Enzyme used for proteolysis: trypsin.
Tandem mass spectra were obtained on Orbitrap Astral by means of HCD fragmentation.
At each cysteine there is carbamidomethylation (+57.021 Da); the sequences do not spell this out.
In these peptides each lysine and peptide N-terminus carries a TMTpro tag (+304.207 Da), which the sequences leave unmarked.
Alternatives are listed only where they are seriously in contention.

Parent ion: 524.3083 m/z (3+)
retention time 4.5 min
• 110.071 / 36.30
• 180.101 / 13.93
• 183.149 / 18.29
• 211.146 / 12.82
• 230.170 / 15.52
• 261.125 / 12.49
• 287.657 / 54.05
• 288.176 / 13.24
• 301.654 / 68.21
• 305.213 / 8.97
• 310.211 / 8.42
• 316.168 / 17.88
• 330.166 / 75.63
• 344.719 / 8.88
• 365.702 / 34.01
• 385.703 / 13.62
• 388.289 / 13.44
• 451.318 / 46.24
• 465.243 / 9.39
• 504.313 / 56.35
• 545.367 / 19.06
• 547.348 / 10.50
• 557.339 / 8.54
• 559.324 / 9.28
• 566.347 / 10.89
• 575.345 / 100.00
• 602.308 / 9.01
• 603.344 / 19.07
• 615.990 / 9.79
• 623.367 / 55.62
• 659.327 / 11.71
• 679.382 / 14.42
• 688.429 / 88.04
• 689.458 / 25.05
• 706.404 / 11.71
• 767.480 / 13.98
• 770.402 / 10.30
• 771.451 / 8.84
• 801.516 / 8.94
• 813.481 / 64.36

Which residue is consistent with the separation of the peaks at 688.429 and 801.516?
For a gap of 113.087, the match is leucine or isoleucine (L/I), with residue mass 113.084.

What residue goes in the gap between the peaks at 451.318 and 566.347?
Spacing 115.029 -> aspartate (D), residue mass 115.027.

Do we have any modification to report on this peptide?
Yes, it bears oxidation on M6.

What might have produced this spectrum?
QAAILM(ox)GDK, probability 99%

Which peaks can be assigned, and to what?
305.213 intact tag, 385.703 y4++, 451.318 y1+, 504.313 b2+, 547.348 a3+, 557.339 b3-H2O+, 566.347 y2+, 575.345 b3+, 623.367 y3+, 688.429 b4+, 706.404 y4-CH4SO+, 770.402 y4+, 801.516 b5+

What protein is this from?
Heat shock 70 kDa protein 1-like (HSPA1L, P34931), residues 378 to 386; it is shared, with other genes numbering 1.

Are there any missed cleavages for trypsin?
Missed cleavages: none.

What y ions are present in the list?
y1, y2, y3 and y4.

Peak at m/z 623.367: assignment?
The peak at m/z 623.367 is y3+: the last 3 residues (GDK), charge 1+.